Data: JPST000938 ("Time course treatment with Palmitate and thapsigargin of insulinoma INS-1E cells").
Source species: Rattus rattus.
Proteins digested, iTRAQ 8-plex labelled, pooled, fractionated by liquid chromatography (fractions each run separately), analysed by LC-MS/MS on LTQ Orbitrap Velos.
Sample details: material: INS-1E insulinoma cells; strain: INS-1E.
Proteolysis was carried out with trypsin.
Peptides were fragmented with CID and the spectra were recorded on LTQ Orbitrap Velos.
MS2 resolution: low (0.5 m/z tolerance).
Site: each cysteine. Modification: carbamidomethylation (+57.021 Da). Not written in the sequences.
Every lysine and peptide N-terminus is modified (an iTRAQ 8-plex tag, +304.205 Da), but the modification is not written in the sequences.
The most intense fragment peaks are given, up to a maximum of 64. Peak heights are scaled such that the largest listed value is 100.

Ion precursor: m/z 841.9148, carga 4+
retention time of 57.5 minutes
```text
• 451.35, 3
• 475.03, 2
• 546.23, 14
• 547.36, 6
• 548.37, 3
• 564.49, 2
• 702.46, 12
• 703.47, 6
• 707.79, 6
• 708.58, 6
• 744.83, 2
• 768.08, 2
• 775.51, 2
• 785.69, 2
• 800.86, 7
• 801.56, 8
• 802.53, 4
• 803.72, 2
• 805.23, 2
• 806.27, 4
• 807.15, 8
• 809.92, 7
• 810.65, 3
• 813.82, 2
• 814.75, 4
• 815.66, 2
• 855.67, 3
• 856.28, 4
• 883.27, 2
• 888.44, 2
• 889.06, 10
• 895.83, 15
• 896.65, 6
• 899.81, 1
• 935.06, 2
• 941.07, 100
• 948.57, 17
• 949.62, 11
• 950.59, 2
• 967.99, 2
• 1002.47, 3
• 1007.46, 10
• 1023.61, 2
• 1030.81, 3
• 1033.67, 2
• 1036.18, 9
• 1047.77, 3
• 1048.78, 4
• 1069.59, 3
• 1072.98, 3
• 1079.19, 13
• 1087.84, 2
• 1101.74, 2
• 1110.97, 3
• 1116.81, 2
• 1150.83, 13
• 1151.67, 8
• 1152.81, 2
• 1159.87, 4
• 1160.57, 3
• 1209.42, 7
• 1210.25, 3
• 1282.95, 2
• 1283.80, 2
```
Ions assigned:
948.57	y8
895.83	b12(2+) or y24-H2O(3+)
546.23	y5
1150.83	b18-H2O(2+)
702.46	y6
949.62	y8 iso1
801.56	y7
1209.42	b19(2+)
547.36	y5 iso1
703.47	y6 iso1
802.53	y7 iso1
1047.77	y9
Proposed peptides:
#1 TCPYVSFRVPDYPGDDGSVFVRPSTEL, probable, 90%
Modifications: only the fixed ones
Mass error: -2.6 ppm
Explained intensity: 28%
Bond coverage: 5 of 26
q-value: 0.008
Protein match: Prostaglandin G/H synthase 1 (Ptgs1, Q63921)
Residues: 576-602
Measured neutral mass: 3363.630 Da
Residues whose order the peaks leave open: T1-S18, P23-L27